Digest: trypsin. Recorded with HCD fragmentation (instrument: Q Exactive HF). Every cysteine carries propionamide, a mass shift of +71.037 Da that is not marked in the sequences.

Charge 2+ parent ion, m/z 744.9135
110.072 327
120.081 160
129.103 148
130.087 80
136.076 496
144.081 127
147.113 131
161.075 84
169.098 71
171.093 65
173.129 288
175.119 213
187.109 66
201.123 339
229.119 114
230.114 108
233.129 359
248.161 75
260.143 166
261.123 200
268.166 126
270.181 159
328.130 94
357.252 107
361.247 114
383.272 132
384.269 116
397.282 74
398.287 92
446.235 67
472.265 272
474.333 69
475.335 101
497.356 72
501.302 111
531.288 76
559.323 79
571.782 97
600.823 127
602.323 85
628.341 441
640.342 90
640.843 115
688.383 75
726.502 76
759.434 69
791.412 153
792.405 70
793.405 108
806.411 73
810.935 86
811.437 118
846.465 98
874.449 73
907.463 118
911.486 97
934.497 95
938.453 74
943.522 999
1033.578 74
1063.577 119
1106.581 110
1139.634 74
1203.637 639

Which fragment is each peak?
943.522: y9; 1203.637: y11; 136.076: imm Y; 472.265: y9++; 175.119: y1; 268.166: b3-H2O; 1106.581: y10; 846.465: y8; 602.323: y11++; 559.323: y5; 169.098: b2-H2O; 759.434: y7; 446.235: y4; 187.109: b2

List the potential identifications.
VSVPYPSSLLSPSR - confident, 99%